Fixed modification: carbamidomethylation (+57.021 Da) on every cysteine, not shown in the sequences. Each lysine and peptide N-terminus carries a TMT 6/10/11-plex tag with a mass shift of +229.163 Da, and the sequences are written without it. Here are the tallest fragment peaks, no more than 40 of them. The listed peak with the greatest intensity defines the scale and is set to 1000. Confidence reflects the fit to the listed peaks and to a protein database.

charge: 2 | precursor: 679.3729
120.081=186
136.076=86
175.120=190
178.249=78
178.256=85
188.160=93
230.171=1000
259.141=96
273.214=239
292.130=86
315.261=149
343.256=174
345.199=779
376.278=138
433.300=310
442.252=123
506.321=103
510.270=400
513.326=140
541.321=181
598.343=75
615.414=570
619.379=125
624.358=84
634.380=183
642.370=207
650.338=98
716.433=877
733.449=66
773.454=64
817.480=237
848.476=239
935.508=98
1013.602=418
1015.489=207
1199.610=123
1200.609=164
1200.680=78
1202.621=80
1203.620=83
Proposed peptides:
#1 IYQVDSFTR, near certain, 99%
Mods: only the fixed ones
Formula: C59[13C]4H97N14[15N]O18
Monoisotopic mass: 1356.7241 Da
Mass error: +5.3 ppm
Intensity explained: 36%
Taxon: Desulfitobacterium hafniense
Precursor neutral mass: 1356.731 Da
Order taken from the database: F7-T8
Peaks accounted for:
120.081=186 = immonium F
136.076=86 = immonium Y
175.120=190 = y1
178.249=78 = unknown
178.256=85 = unknown
188.160=93 = unknown
230.171=1000 = tag ion
259.141=96 = y2-NH3
273.214=239 = unknown
292.130=86 = unknown
315.261=149 = a1
343.256=174 = b1
345.199=779 = unknown
376.278=138 = unknown
433.300=310 = unknown
442.252=123 = unknown
506.321=103 = b2
510.270=400 = y4
513.326=140 = unknown
541.321=181 = unknown
598.343=75 = unknown
615.414=570 = unknown
619.379=125 = unknown
624.358=84 = unknown
634.380=183 = b3
642.370=207 = unknown
650.338=98 = unknown
716.433=877 = unknown
733.449=66 = b4
773.454=64 = unknown
817.480=237 = unknown
848.476=239 = b5
935.508=98 = b6
1013.602=418 = unknown
1015.489=207 = y8
1199.610=123 = unknown
1200.609=164 = unknown
1200.680=78 = unknown
1202.621=80 = unknown
1203.620=83 = unknown

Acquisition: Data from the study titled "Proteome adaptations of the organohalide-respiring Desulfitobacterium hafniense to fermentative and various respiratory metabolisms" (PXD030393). The sample was taken from Desulfitobacterium hafniense DCB-2. The sample: strain: DCB-2; material: cells; extract: OFF-Gel peptide fraction; fraction: 06. Cleaved with trypsin. The peptide ions were fragmented by HCD; the mass spectrometer was Orbitrap Fusion Lumos.